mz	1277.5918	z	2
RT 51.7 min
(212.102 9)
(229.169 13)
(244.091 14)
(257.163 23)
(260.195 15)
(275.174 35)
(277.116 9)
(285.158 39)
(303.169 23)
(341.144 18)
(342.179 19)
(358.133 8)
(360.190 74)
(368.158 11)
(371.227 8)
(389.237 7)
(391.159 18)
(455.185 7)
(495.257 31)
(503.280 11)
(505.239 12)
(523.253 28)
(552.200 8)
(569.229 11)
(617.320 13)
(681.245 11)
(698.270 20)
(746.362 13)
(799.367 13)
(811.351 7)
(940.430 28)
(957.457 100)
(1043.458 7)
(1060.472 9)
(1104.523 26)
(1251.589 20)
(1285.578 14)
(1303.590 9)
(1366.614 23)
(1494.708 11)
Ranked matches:
- [+42.0106]-LFGYFENFKDFFPNENNELK: 90%
Modifications: acetylation on the N-terminus
Calculated monoisotopic mass: 2553.1852 Da
Mass error: -6.3 ppm
Share of listed intensity explained: 91%
Backbone bonds with an ion: 14 of 19
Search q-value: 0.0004
Fragment assignments:
212.10 → internal PN
244.09 → internal EN
260.20 → y2
275.17 → a2
277.12 → internal FE
285.16 → b2-H2O
303.17 → b2
341.14 → internal PNE
342.18 → b3-H2O
358.13 → internal NEN
360.19 → b3
368.16 → internal FGY
371.23 → y3-H2O
389.24 → y3
391.16 → internal FEN
455.19 → internal PNEN
495.26 → a4
503.28 → y4
505.24 → b4-H2O
523.25 → b4
569.23 → internal PNENN
617.32 → y5
698.27 → internal PNENNE
746.36 → y6
799.37 → b6
940.43 → y8-NH3
957.46 → y8
1060.47 → b8
1104.52 → y9
1251.59 → y10
1285.58 → b10-H2O
1303.59 → b10
1366.61 → y11
1494.71 → y12

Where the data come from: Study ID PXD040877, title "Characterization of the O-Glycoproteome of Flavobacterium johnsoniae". Material from Flavobacterium johnsoniae UW101 was analysed. Enzyme used for proteolysis: trypsin. The mass spectrometer used for acquisition was Orbitrap Fusion Lumos.